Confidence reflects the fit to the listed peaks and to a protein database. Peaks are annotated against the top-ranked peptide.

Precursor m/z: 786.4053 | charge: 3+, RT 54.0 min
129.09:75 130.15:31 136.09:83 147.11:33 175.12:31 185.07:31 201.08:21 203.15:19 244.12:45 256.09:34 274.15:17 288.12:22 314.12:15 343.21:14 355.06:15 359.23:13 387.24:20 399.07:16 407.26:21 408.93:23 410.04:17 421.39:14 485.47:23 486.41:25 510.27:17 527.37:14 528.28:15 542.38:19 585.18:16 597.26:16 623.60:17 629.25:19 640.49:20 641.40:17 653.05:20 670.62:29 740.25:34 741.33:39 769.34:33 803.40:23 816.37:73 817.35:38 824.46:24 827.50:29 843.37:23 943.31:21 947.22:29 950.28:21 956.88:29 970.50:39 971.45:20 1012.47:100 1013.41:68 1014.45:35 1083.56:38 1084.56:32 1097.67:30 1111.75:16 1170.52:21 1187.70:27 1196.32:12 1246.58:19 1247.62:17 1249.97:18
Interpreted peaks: y10 at 1012.47; imm(Y) at 136.09; y1-H2O or b2(2+) at 129.09; y8 at 816.37; y10 13C at 1013.41; y2 at 244.12; b9 at 970.50; y8 13C at 817.35; b10 at 1083.56; y1 at 147.11; b10 13C at 1084.56; b18(2+) at 956.88; b8-NH3 at 824.46; y8(2+) at 408.93; b9 13C at 971.45; b10(2+) at 542.38; b11 at 1246.58; b11 13C at 1247.62; y3-NH3 at 314.12; b8(2+) at 421.39
Call: KQSVANNVEIYVPVPSDADSPK
Reliability: very high, 99%
Modified residues: none | Calculated monoisotopic mass: 2356.1911 Da | Mass error: +1.3 ppm | Matched intensity: 45% | Cleavages seen: 9 of 21

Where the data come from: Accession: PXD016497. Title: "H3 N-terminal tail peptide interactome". The sample is from Xenopus laevis. The proteins underwent trypsin digestion. Which instrument and fragmentation? Orbitrap Fusion and HCD. The fragment scans are low resolution (about ±0.5 m/z).